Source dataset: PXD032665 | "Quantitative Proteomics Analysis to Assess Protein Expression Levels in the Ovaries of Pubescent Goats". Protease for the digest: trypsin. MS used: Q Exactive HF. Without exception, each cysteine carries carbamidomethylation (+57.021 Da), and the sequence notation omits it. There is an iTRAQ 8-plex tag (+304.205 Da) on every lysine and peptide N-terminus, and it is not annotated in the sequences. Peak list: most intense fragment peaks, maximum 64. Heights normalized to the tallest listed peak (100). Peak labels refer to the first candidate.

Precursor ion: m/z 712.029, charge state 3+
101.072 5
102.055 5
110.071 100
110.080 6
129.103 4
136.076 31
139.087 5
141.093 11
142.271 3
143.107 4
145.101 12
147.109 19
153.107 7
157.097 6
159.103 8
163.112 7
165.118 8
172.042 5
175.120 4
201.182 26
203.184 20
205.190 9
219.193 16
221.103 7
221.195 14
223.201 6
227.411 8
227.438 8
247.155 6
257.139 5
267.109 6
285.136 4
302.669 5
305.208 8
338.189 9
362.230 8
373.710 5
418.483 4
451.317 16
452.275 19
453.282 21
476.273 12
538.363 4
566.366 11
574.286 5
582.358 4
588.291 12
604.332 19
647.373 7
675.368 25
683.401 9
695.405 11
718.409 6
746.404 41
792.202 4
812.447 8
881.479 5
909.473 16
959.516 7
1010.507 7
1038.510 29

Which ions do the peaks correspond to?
{"y1+": 451.32, "y2+": 582.36, "y3+": 683.40, "y4+": 812.45, "y5+": 959.52, "b1+": 362.23, "b2+": 476.27, "b3+": 604.33, "b4+": 675.37, "b5+": 746.40, "b6+": 909.47, "b7+": 1038.51, "b8++": 588.29, "a4+": 647.37, "a5+": 718.41, "a6+": 881.48, "int(HF-CO)": 257.14, "int(EH)": 267.11, "int(HF)": 285.14, "Imm-Q": 101.07, "Imm-E": 102.06, "Imm-H": 110.07, "Imm-Y": 136.08, "tag ion": 305.21}

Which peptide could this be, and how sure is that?
GNQAAYEHFETMK, 0.99

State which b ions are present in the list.
b1, b2, b3, b4, b5, b6, b7 and b8.

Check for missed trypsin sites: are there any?
It has none.

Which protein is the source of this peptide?
Vinculin (VCL, A0A452DLF4), residues 687 to 699; it is shared, with other genes numbering 4.